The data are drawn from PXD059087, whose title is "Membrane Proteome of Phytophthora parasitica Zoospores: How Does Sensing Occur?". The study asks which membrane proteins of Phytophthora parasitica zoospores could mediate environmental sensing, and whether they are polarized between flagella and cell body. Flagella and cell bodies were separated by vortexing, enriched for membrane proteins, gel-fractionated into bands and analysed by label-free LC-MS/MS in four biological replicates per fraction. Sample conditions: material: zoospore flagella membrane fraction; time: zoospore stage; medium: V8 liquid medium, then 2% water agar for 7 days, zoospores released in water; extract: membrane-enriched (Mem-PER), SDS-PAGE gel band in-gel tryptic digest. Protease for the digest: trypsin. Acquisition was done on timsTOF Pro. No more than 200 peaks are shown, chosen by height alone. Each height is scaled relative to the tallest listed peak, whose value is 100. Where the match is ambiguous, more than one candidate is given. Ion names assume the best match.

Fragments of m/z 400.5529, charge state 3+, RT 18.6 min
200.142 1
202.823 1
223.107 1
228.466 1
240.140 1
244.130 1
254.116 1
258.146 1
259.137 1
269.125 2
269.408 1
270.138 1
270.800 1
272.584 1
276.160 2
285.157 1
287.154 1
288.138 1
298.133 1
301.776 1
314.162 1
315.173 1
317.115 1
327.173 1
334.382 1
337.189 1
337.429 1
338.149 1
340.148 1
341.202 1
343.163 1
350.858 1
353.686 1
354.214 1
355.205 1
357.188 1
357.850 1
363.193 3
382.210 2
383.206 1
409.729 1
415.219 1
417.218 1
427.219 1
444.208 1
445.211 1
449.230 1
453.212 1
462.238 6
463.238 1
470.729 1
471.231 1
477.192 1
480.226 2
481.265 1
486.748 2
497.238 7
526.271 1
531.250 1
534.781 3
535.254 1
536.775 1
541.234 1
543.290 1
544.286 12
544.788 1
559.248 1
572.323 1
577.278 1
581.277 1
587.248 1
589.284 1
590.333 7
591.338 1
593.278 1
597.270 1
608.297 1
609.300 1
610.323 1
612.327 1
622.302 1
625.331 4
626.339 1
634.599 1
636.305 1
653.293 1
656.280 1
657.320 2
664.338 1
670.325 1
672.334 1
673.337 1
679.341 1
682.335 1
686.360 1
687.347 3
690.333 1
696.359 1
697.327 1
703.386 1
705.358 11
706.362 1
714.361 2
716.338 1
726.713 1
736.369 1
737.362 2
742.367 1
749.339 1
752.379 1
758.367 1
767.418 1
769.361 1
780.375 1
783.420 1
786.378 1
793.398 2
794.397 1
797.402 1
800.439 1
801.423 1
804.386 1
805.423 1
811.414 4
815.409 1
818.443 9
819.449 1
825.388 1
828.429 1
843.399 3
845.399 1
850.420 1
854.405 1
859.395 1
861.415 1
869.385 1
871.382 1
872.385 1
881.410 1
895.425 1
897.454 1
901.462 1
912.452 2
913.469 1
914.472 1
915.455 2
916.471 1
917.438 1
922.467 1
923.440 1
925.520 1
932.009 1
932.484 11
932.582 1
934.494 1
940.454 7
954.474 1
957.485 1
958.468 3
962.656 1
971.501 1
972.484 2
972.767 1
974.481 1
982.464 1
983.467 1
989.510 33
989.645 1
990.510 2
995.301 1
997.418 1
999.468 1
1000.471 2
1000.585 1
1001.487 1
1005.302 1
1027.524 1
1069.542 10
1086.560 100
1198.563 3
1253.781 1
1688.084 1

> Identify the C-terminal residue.
K = lysine.

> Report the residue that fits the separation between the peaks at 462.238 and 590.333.
For a gap of 128.095, the match is lysine (K), with residue mass 128.095.

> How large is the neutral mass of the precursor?
1198.637 Da, which is the difference m/z − 1.00728 multiplied by 3.

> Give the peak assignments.
276.160 y(2) | 462.238 y(3) | 590.333 y(4) | 705.358 y(5) | 818.443 y(6) | 409.729 y(6)^2 | 932.484 y(7) | 989.510 y(8) | 1086.560 y(9) | 382.210 b(4) | 610.323 b(6) | 258.146 y(2)-H2O | 223.107 y(3)-NH3^2 | 572.323 y(4)-H2O | 287.154 y(4)-NH3^2 | 687.347 y(5)-H2O | 800.439 y(6)-H2O | 801.423 y(6)-NH3 | 915.455 y(7)-NH3 | 971.501 y(8)-H2O | 972.484 y(8)-NH3 | 486.748 y(8)-NH3^2 | 1069.542 y(9)-NH3 | 534.781 y(9)-H2O^2 | 354.214 a(4) | 244.130 internal DK | 269.125 internal PGN | 285.157 internal GNL | 343.163 internal NLD | 497.238 internal PGNLD | 625.331 internal PGNLDK | 463.238 y(3) iso1 | 591.338 y(4) iso1 | 626.339 internal PGNLDK iso1 | 706.362 y(5) iso1 | 819.449 y(6) iso1 | 990.510 y(8) iso1

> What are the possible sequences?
{"LPGNLDKWEK": "99%"}

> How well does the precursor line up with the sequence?
Theoretical m/z 400.5522; mass error +1.9 ppm.

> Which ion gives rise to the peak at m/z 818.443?
Ion: y(6). m/z: 818.443. Corresponds to the last 6 residues (LDKWEK), charge 1+.